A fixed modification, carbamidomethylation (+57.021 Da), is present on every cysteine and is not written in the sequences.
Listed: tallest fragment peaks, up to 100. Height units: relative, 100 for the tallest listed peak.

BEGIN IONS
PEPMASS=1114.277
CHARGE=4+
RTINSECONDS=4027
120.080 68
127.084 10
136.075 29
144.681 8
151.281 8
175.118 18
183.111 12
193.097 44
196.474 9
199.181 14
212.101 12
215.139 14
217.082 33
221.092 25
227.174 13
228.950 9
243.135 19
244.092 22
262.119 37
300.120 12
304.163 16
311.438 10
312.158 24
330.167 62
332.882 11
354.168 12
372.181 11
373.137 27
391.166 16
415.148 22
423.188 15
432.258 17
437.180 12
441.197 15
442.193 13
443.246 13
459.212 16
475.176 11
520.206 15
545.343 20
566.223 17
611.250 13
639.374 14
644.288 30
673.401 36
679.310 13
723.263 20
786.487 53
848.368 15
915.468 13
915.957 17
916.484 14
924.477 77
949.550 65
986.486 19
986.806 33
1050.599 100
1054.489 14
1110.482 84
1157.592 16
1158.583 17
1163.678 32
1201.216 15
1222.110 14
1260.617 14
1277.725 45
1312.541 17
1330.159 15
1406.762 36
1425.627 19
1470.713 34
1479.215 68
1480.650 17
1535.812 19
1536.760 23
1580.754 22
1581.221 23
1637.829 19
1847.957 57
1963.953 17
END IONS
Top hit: GYFNEELSEILSDPSDDTKGFFDPNTEENLTYLQLKER 0.90
Modifications: none
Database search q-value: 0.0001
Protein: Desmoplakin (DSP, P15924)
Protein positions: 2395-2432
Organism: Homo sapiens
Order not fixed by the main ion series: G1-Y2, F3-E5, E6-D13, P14-D23, P24-T26
Fragment assignments: Imm-F 120.080, Imm-Y 136.075, y1 175.118, a2 193.097, int. IL-CO 199.181, int. LT 215.139, int. SE 217.082, b2 221.092, int. IL 227.174, int. EL 243.135, int. NE 244.092, int. FN 262.119, int. SDP 300.120, y2 304.163, int. ELS-H2O 312.158, int. ELS 330.167, int. EEL-H2O 354.168, int. EEL 372.181, int. NEE 373.137, int. FNE 391.166, int. DPSD 415.148, y3 432.258, int. PNTE 442.193, int. EELS 459.212, int. FNEE 520.206, y4 545.343, b5 611.250, int. PSDDTK 644.288, y5 673.401, b6-NH3 723.263, y6 786.487, y15-H2O++ 915.468, y15++ 924.477, y7 949.550, y25+++ 986.486, y8 1050.599, y9 1163.678, y10 1277.725, y11 1406.762, y25-NH3++ 1470.713, y25++ 1479.215, b13-NH3 1480.650, y12 1535.812, y15 1847.957

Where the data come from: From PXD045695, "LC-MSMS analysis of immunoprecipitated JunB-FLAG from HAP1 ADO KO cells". The origin of the sample is Homo sapiens. Conditions of this sample: strain: HAP1; material: cells; genotype: ADO knockout, transfected with JUNB-FLAG plasmid; health: chronic myelogenous leukemia derived cell line; treatment: non-targeting control siRNA; dose: 25 nM siRNA; medium: IMDM; extract: JUNB-FLAG immunoprecipitation (Flag-Trap), Arg-C digest. Recorded with HCD fragmentation (instrument: Orbitrap Eclipse).